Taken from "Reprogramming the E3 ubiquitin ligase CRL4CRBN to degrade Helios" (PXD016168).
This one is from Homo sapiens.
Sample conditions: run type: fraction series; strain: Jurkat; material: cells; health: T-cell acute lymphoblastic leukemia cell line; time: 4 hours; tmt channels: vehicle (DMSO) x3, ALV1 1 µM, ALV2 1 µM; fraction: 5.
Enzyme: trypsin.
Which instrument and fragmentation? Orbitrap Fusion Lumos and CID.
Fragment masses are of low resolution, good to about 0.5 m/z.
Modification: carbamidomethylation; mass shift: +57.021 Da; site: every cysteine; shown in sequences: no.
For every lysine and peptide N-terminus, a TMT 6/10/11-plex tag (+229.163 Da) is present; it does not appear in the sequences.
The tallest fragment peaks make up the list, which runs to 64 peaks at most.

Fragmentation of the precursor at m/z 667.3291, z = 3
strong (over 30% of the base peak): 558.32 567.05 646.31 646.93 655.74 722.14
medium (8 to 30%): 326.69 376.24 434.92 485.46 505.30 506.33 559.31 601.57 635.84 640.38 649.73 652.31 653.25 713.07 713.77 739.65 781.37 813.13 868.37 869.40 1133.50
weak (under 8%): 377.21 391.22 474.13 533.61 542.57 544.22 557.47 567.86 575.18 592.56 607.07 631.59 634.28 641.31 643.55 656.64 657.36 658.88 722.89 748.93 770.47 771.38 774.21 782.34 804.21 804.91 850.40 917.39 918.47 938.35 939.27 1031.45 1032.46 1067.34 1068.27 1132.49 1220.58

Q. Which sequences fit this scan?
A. NTLPDM(ox)NTSEM(ox)EK, 0.99

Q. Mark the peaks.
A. y1 +K (376.24), y2 +E (505.30), y3 +M(ox) (652.31), y3++ (326.69), y4 +E (781.37), y4++ (391.22), y5 +S (868.37), y5++ (434.92), y6++ +T (485.46), y10++ (722.14), b3 +NTL (558.32), b5 +PD (770.47), b6 +M(ox) (917.39), b7 +N (1031.45), b8 +T (1132.49), b8++ (567.05), b12++ (813.13), y3-H2O (634.28), y5-H2O (850.40), y1 13C (377.21), y2 13C (506.33), b3 13C (559.31), y3 13C (653.25), y4 13C (782.34)

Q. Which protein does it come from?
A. TBC1 domain family member 4 (TBC1D4, O60343), residues 1146 to 1158.

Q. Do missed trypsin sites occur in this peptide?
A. The peptide contains none.